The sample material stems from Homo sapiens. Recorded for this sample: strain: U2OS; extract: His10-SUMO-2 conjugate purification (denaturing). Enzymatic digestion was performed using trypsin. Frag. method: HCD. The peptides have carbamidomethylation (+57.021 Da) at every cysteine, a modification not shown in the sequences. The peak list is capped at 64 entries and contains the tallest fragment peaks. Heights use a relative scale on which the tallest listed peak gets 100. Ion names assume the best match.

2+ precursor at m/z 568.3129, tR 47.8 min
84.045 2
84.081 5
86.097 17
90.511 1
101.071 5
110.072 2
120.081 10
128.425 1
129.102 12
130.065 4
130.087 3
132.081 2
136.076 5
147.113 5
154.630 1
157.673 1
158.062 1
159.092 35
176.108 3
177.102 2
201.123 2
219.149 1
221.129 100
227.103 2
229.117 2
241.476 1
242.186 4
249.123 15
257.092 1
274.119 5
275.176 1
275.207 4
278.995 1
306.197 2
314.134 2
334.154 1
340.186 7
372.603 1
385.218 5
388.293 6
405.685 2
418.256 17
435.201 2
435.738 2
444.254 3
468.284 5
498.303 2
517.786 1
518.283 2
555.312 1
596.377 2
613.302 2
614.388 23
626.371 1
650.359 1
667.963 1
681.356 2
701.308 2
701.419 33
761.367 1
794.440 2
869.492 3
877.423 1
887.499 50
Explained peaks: y1 +K 147.113 | y2 +K 275.207 | y3 +L 388.293 | y5 +PE 614.388 | y6 +S 701.419 | y7 +W 887.499 | y7^2 444.254 | y8^2 +F 517.786 | b2 +TF 249.123 | b3 +W 435.201 | y1-18 129.102 | y1-17 130.087 | y5-18 596.377 | y7-18 869.492 | y7-17^2 435.738 | a2 221.129 | int PE 227.103 | int LK 242.186 | int WS 274.119 | int SPE 314.134 | int FW 334.154 | int PEL 340.186 | int PELK 468.284 | immonium E-18 84.045 | immonium K-17 84.081 | immonium L/I 86.097 | immonium F 120.081 | immonium W 159.092 | y8^2 isotope 518.283
Peptide: TFWSPELKK, near certain
Calculated monoisotopic mass: 1134.6073 Da | Precursor mass error: +3.4 ppm | Share of listed intensity explained: 81% | Measured neutral mass: 1134.611 Da | Order not shown by the fragments: P5-E6